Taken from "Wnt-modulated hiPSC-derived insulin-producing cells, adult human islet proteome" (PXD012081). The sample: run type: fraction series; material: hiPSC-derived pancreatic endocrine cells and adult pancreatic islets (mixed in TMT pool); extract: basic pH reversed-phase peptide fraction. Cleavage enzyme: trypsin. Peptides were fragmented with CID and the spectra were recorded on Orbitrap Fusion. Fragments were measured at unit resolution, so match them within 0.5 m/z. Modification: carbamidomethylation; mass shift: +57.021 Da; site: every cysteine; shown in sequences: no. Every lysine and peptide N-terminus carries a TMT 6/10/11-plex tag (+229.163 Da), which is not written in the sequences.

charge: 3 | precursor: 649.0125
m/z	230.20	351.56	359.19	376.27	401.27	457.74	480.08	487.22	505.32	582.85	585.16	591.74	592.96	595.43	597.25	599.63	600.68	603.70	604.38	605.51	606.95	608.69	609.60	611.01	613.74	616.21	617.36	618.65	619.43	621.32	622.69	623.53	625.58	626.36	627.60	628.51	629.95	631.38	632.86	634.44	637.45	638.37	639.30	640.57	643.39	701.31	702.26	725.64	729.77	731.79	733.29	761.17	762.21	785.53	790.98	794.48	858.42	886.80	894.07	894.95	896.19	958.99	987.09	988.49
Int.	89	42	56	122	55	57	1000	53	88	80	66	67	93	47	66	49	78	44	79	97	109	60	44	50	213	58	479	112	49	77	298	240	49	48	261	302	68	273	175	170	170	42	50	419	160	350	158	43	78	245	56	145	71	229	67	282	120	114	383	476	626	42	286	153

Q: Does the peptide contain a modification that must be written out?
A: No.

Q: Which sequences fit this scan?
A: EQCNPETRPVEK [0.99]

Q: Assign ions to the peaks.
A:
ion	m/z
y1	376.27
y6²⁺	480.08
y2	505.32
y8²⁺	592.96
y3	604.38
b8-H2O²⁺	613.74
b8²⁺	622.69
y4	701.31
y4 M+1	702.26
y10²⁺	729.77
b4	761.17
b4 M+1	762.21
b5	858.42

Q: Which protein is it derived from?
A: Zinc finger HIT domain-containing protein 3 (ZNHIT3, Q15649), residues 40 to 51.

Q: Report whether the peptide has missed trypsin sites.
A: No site was missed.

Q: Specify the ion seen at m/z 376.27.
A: Ion: y1. m/z: 376.27. Corresponds to the last residue (K), charge 1+.

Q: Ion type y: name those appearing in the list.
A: y1, y2, y3, y4, y6, y8 and y10.